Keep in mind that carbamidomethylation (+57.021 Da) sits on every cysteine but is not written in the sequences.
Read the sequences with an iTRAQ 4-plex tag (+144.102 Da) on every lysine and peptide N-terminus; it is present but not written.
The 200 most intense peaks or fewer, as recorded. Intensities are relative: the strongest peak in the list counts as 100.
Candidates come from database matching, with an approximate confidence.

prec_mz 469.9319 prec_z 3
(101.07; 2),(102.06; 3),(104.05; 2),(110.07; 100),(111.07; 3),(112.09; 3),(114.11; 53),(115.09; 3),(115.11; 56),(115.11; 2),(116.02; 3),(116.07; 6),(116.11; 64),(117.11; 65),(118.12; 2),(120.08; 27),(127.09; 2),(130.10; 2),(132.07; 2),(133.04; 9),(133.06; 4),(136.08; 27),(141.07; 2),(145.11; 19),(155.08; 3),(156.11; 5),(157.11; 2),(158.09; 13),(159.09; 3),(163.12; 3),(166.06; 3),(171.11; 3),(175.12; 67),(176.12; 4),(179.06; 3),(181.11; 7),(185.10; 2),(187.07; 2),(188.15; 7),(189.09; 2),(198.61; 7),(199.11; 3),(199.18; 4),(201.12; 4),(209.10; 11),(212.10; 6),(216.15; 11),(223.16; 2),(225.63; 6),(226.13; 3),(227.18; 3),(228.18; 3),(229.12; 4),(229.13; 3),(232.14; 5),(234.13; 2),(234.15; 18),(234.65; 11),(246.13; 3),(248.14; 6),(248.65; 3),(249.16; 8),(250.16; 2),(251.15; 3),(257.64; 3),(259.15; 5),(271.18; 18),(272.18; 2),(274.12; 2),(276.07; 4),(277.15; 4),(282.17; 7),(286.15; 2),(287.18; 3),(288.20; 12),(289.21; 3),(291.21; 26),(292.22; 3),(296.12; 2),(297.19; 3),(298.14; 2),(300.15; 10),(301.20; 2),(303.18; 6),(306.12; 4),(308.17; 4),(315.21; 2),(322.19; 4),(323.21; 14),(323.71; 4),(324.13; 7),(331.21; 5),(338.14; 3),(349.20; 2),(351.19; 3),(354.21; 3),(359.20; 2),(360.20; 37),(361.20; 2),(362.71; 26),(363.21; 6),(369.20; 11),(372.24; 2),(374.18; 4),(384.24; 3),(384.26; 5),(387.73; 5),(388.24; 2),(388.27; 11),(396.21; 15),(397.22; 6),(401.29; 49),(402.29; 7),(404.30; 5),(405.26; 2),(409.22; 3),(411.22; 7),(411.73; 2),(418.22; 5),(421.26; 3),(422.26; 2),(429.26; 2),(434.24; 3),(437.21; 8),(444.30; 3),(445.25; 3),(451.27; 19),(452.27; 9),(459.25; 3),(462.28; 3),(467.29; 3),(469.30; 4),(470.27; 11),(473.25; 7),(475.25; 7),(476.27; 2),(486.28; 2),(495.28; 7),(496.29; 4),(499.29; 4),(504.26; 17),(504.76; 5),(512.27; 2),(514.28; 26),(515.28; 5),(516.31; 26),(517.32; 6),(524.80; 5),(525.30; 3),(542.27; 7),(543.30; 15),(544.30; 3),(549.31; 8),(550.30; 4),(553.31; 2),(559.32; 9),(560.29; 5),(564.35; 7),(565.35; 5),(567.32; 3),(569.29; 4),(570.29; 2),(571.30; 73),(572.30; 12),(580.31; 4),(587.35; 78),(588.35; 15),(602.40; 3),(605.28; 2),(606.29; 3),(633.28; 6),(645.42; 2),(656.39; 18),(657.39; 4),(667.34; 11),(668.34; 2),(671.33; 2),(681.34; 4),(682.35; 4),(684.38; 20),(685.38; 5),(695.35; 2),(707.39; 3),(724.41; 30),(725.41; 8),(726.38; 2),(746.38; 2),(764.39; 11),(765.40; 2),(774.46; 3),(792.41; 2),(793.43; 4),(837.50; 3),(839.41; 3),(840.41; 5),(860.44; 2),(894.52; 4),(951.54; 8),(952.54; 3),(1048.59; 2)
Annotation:
175.12  y1
288.20  y2
401.29  y3
516.31  y4
587.35  y5
724.41  y6
362.71  y6²⁺
837.50  y7
894.52  y8
951.54  y9
476.27  y9²⁺
1048.59  y10
524.80  y10²⁺
553.31  y11²⁺
216.15  b1
303.18  b2
360.20  b3
514.28  b5
571.30  b6
684.38  b7
411.22  b8²⁺
504.26  b10²⁺
157.11  y1-H2O
158.09  y1-NH3
271.18  y2-NH3
384.26  y3-NH3
499.29  y4-NH3
707.39  y6-NH3
188.15  a1
486.28  a5
543.30  a6
656.39  a7
127.09  internal-GP-CO
155.08  internal-GP
181.11  internal-HA-CO
187.07  internal-AD
199.18  internal-LL-CO
201.12  internal-DL-CO
209.10  internal-HA
212.10  internal-GPG
223.16  internal-LH-CO
227.18  internal-LL
229.12  internal-DL
251.15  internal-LH
300.15  internal-ADL
308.17  internal-GLH
322.19  internal-LHA
324.13  internal-HAD
437.21  internal-LHAD
110.07  immonium H
112.09  immonium R-NH3
145.11  tag ion
114.11  reporter
115.11  reporter
115.11  reporter
116.11  reporter
117.11  reporter
111.07  immonium H iso1
118.12  reporter iso1
176.12  y1 iso1
272.18  y2-NH3 iso1
289.21  y2 iso1
361.20  b3 iso1
363.21  y6²⁺ iso1
402.29  y3 iso1
411.73  b8²⁺ iso1
504.76  b10²⁺ iso1
515.28  b5 iso1
517.32  y4 iso1
525.30  y10²⁺ iso1
544.30  a6 iso1
572.30  b6 iso1
588.35  y5 iso1
657.39  a7 iso1
685.38  b7 iso1
725.41  y6 iso1
952.54  y9 iso1
Peptide candidates:
  ASGPGGLHADLLR (prob. 99%)
Modifications: only the fixed ones | Cleavages seen: 12 of 12 | Protein match: Succinate-semialdehyde dehydrogenase, mitochondrial (Aldh5a1, Q8BWF0)

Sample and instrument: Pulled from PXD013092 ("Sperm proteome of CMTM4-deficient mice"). Derived from Mus musculus. Conditions of this sample: material: sperm; itraq mix: Cmtm4 knockout and wild type. Proteolytic enzyme: trypsin. Measured on Q Exactive.